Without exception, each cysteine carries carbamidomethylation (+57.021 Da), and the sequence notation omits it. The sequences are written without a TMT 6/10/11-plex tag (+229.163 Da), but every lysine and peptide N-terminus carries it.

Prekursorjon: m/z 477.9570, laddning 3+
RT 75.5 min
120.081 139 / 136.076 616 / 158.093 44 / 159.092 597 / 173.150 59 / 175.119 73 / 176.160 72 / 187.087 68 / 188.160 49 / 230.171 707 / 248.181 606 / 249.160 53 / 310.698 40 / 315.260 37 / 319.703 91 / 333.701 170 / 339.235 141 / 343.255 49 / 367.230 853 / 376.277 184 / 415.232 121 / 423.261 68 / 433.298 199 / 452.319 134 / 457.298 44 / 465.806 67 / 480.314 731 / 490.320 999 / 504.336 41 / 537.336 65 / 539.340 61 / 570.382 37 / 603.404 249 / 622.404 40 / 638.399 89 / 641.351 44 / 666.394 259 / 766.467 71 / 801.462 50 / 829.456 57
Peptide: HIWYIGGK
How sure: 0.99
Modifications: only the fixed ones | Share of listed intensity explained: 77% | Protein: Serine/threonine-protein kinase BRSK2 (Brsk2, Q69Z98) | Location: 268-275 | Protein's organism: Mus musculus | Observed mass: 1430.849 Da | Residues the ladder does not order: none
What each peak is:
m/z 136.076: Imm-Y
m/z 159.092: Imm-W
m/z 230.171: whole tag
m/z 333.701: b_3^2
m/z 339.235: a_1
m/z 367.230: b_1
m/z 376.277: y_1
m/z 415.232: b_4^2
m/z 433.298: y_2
m/z 452.319: a_2
m/z 480.314: b_2
m/z 490.320: y_3
m/z 603.404: y_4
m/z 638.399: a_3
m/z 666.394: b_3
m/z 766.467: y_5
m/z 801.462: a_4
m/z 829.456: b_4

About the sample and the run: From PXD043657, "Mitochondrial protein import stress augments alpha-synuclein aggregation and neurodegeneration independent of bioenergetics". Organism of origin: Mus musculus. Experimental condition: material: spinal cord, Triton X-100 insoluble fraction; extract: 0.5% Triton X-100 insoluble fraction. Digested with trypsin. Mass spectrometer used: Orbitrap Fusion Lumos.